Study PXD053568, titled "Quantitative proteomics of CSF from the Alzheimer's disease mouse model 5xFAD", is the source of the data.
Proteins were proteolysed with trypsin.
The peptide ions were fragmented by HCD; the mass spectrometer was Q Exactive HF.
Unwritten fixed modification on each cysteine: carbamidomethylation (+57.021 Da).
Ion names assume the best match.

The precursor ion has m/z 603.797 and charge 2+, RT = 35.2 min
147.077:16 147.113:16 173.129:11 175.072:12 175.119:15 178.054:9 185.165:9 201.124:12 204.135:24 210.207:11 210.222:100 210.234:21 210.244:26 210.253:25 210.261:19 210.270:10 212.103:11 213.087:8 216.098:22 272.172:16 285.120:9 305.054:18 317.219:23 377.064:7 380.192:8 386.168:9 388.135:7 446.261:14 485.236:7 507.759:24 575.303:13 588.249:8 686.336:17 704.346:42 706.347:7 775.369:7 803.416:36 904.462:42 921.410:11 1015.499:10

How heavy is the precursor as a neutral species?
Computed: 1205.579 Da. Method: (m/z − 1.00728) × 2.

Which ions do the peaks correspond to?
147.113 y1 +K | 204.135 y2 +G | 317.219 y3 +L | 446.261 y4 +E | 575.303 y5 +E | 704.346 y6 +E | 803.416 y7 +V | 904.462 y8 +T | 175.072 b2 +SS | 686.336 y6-H2O | 1015.499 y9-NH3 | 507.759 y9-H2O++ | 285.120 b3-H2O | 386.168 b4-H2O | 485.236 b5-H2O | 147.077 a2 | 173.129 internal TV-CO | 201.124 internal TV | 216.098 internal SQ | 388.135 internal EEE

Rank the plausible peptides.
#1 SSQTVEEELGK - 99%